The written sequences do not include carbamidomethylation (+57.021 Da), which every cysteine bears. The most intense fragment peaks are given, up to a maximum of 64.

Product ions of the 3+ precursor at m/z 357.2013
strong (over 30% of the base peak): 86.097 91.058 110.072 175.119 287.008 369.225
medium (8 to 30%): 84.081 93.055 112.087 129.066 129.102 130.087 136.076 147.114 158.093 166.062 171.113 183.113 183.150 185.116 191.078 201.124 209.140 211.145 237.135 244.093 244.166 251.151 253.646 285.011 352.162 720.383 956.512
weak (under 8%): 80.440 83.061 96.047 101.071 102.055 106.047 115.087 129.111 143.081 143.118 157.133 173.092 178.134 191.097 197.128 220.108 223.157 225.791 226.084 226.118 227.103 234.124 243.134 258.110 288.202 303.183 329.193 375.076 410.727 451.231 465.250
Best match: LHVDVHPPR - 99%
Chemical formula: C48H76N16O12; Precursor mass error: -0.7 ppm; Matched intensity: 44%; Bond coverage: 7 of 8; Source protein: Transketolase 2 (tktB, A0ABY3YVY9); Species: Streptomyces rimosus
Ions assigned: imm L/I (86.097) | imm H (110.072) | imm R-NH3 (112.087) | y1-NH3 (158.093) | y1 (175.119) | y3^2 (185.116) | a2 (223.157) | b2 (251.151) | y4^2 (253.646) | y5^2 (303.183) | HVD internal (352.162) | y3 (369.225) | HVDV internal (451.231) | b4 (465.250) | y6 (720.383) | y8 (956.512)

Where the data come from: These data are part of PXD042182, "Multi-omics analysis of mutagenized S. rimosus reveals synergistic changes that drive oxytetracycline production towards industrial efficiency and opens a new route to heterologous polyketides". The sample was taken from Streptomyces rimosus subsp. rimosus. Experimental condition: material: cells. Digestion was done with trypsin. Acquired on Q Exactive HF. Fragment peaks have been charge-reduced to 1+ wherever their charge could be determined.